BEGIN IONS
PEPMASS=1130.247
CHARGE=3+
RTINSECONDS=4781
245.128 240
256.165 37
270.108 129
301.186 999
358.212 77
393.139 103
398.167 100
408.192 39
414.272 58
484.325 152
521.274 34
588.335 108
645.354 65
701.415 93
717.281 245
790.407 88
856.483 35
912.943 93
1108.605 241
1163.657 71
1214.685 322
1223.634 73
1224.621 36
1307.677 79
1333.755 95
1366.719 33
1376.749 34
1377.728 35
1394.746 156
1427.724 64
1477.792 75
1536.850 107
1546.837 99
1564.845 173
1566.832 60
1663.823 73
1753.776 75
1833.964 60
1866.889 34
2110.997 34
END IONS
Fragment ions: no assignments
Ranking: unidentified

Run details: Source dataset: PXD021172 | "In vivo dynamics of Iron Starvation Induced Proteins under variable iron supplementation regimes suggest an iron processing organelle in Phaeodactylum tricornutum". Organism: Phaeodactylum tricornutum. Conditions of this sample: material: cells. Digest: trypsin. The spectra were recorded on Q Exactive Plus.